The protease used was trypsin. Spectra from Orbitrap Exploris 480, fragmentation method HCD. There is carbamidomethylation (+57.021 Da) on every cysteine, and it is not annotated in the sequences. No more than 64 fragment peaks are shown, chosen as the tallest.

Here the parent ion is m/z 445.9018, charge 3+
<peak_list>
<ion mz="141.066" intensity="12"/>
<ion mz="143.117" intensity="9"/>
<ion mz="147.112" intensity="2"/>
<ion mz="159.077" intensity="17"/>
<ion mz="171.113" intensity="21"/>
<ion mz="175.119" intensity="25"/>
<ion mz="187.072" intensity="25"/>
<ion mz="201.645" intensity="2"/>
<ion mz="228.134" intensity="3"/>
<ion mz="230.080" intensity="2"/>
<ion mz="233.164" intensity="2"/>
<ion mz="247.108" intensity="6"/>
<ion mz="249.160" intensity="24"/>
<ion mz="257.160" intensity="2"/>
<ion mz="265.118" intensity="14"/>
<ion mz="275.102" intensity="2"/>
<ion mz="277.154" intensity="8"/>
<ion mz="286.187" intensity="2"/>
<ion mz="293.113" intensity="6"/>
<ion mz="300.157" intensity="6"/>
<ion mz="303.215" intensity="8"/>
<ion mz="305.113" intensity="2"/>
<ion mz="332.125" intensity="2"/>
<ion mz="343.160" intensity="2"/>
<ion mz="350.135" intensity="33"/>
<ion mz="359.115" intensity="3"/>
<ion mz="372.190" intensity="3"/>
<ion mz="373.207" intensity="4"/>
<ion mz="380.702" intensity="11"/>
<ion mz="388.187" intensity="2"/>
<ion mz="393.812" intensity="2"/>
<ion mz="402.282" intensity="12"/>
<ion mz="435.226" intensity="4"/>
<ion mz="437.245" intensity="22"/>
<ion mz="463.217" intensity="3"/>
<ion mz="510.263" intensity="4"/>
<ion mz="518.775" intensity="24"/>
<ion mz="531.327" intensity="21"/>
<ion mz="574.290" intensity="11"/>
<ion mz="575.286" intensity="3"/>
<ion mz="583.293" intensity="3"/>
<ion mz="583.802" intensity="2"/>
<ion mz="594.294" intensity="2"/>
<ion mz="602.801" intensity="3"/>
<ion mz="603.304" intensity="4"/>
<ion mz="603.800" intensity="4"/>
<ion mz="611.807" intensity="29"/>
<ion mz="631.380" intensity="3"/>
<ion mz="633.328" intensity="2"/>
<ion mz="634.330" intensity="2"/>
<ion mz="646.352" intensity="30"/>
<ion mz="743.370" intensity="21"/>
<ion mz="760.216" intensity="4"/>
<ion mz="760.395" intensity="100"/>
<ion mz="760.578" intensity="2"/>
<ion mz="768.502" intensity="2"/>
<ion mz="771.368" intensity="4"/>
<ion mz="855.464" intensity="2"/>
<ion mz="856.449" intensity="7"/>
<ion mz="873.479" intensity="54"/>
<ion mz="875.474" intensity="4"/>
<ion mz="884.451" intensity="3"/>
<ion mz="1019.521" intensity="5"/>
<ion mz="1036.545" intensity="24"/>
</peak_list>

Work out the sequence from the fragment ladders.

From precursor m/z 445.9018 and charge 3+, the neutral mass comes to 1334.684 Da.

For the y series, read from the C-terminus and start from water plus a proton (19.018):
y1 175.119: +156.101 = R
y2 303.215: +128.096 = K
y3 402.282: +99.067 = V
y4 531.327: +129.045 = E
y5 646.352: +115.025 = D
y6 760.395: +114.043 = N
y7 873.479: +113.084 = L/I
y8 1036.545: +163.066 = Y
Taking the last y ion from MH+ leaves 299.15 = a gap, perhaps L/I + W

b series, reading in from the N-terminus, initial value a proton (1.007):
b2 171.113: +170.106 = a gap, perhaps A + V, or G + L/I
b3 300.157: +129.044 = E
b4 463.217: +163.060 = Y

From these steps alone: (170.106 Da)EYLNDEVKR. I and L are not distinguished.

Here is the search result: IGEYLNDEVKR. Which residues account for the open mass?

IG accounts for the 170.106 gap (calc. 170.106).
Its calculated mass is 1334.683 Da, and the precursor gives 1334.684.

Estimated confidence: 0.99
Assigned peaks: 143.117: a2; 159.077: int. GE-28; 171.113: b2; 175.119: y1; 187.072: int. GE; 201.645: y3^2+; 228.134: int. LN; 249.160: int. YL-28; 257.160: y4-18^2+; 265.118: int. EY-28; 275.102: int. EY-18; 277.154: int. YL; 286.187: y2-17; 293.113: int. EY; 300.157: b3; 303.215: y2; 332.125: int. GEY-18; 343.160: int. LND; 350.135: int. GEY; 372.190: y6-17^2+; 380.702: y6^2+; 402.282: y3; 435.226: a4; 437.245: y7^2+; 463.217: b4; 510.263: y8-17^2+; 518.775: y8^2+; 531.327: y4; 574.290: y9-18^2+; 583.293: y9^2+; 602.801: y10-18^2+; 603.304: y10-18^2+ M+1; 603.800: y10-18^2+ M+2; 611.807: y10^2+; 646.352: y5; 743.370: y6-17; 760.395: y6; 855.464: y7-18; 856.449: y7-17; 873.479: y7; 1019.521: y8-17; 1036.545: y8